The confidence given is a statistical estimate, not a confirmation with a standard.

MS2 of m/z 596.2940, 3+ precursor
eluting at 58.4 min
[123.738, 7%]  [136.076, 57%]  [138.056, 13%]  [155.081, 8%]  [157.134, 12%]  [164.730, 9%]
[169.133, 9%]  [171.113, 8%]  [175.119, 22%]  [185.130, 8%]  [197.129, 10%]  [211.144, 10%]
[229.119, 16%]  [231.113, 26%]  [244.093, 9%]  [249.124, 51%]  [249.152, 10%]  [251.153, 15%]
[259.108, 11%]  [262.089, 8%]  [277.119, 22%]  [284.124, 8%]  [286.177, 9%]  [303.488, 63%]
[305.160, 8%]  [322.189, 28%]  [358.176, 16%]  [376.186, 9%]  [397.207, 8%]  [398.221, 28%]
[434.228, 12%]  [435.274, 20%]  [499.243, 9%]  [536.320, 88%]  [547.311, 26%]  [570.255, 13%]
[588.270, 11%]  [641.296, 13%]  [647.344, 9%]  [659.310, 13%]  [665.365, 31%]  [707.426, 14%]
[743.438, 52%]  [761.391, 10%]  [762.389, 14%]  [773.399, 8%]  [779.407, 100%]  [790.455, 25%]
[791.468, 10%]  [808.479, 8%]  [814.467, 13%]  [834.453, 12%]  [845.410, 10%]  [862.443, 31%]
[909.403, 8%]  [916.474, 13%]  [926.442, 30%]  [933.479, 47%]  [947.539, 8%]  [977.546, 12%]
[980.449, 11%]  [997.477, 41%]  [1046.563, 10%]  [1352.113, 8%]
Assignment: EFVETALAM(+15.99)NETLFR (confidence 99%)
Calculated monoisotopic mass: 1785.8607 Da | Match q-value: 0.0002 | Source protein: Polyadenylate-binding protein 2 (Pabp2, Q7KNF2) | Residues: 148-162 | Precursor neutral mass: 1785.860 Da | Order taken from the database: E1-F2, E4-L7
Assignments:
[123.738, 7%](unknown)  [136.076, 57%](unknown)  [138.056, 13%](unknown)  [155.081, 8%](unknown)  [157.134, 12%](int. AL-CO)  [164.730, 9%](unknown)
[169.133, 9%](unknown)  [171.113, 8%](unknown)  [175.119, 22%](y1)  [185.130, 8%](int. AL)  [197.129, 10%](unknown)  [211.144, 10%](unknown)
[229.119, 16%](int. VE)  [231.113, 26%](unknown)  [244.093, 9%](int. NE)  [249.124, 51%](a2)  [249.152, 10%](unknown)  [251.153, 15%](unknown)
[259.108, 11%](b2-H2O)  [262.089, 8%](int. M(+15.99)N)  [277.119, 22%](b2)  [284.124, 8%](unknown)  [286.177, 9%](int. TAL)  [303.488, 63%](unknown)
[305.160, 8%](y2-NH3)  [322.189, 28%](y2)  [358.176, 16%](b3-H2O)  [376.186, 9%](b3)  [397.207, 8%](unknown)  [398.221, 28%](unknown)
[434.228, 12%](unknown)  [435.274, 20%](y3)  [499.243, 9%](y8²⁺)  [536.320, 88%](y4)  [547.311, 26%](unknown)  [570.255, 13%](unknown)
[588.270, 11%](b5-H2O)  [641.296, 13%](unknown)  [647.344, 9%](unknown)  [659.310, 13%](b6-H2O)  [665.365, 31%](y5)  [707.426, 14%](unknown)
[743.438, 52%](unknown)  [761.391, 10%](y6-H2O)  [762.389, 14%](unknown)  [773.399, 8%](unknown)  [779.407, 100%](y6)  [790.455, 25%](unknown)
[791.468, 10%](unknown)  [808.479, 8%](unknown)  [814.467, 13%](unknown)  [834.453, 12%](unknown)  [845.410, 10%](unknown)  [862.443, 31%](y7-CH4SO)
[909.403, 8%](unknown)  [916.474, 13%](unknown)  [926.442, 30%](y7)  [933.479, 47%](y8-CH4SO)  [947.539, 8%](unknown)  [977.546, 12%](unknown)
[980.449, 11%](y8-NH3)  [997.477, 41%](y8)  [1046.563, 10%](y9-CH4SO)  [1352.113, 8%](unknown)
Looks chimeric with: IHFPLVTYAPVISAEK [z=3] - b2 251.15, b3 398.22, y4 434.23, y5 547.31, b6 707.43, b7 808.48, y8 814.47

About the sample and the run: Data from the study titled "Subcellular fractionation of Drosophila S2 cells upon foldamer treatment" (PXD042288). Origin (species): Drosophila melanogaster. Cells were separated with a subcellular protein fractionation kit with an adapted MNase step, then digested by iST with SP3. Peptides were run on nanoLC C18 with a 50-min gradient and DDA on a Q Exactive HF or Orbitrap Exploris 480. Sample details: material: cultured cells; medium: Schneider's Drosophila medium; time: 48 h. Cleavage enzyme: trypsin. Precursors were fragmented using HCD; instrument: Q Exactive HF.